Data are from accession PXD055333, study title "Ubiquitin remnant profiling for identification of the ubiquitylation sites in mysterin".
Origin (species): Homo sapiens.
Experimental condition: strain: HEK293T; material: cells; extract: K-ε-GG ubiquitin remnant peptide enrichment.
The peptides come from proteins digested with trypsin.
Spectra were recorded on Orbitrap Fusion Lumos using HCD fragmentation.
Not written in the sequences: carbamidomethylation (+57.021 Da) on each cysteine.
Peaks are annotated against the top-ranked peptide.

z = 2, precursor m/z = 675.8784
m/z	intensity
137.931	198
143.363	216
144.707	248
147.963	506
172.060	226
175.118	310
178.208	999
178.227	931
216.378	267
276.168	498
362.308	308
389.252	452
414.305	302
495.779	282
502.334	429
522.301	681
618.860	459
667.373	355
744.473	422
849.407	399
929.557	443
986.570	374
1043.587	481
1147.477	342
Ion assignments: 175.118 [y(1)] | 276.168 [y(2)] | 389.252 [y(3)] | 502.334 [y(4)] | 744.473 [y(5)] | 929.557 [y(7)] | 986.570 [y(8)] | 1043.587 [y(9)] | 522.301 [y(9)^2] | 849.407 [b(8)] | 667.373 [parent-NH3^2]
Possible sequences:
1. (-17.03)-QPVGGGQK(+114.04)LLTR 0.99
PTMs: cyclisation to pyroglutamate on the N-terminus and a diglycine remnant of ubiquitin on K8
Monoisotopic mass: 1349.7415 Da
Matched intensity: 48%
Protein: Nucleolar and coiled-body phosphoprotein 1 (NOLC1, Q14978)
Residues: 408-419
Observed mass: 1349.742 Da
Residues whose order the peaks leave open: Q1-V3, G6-Q7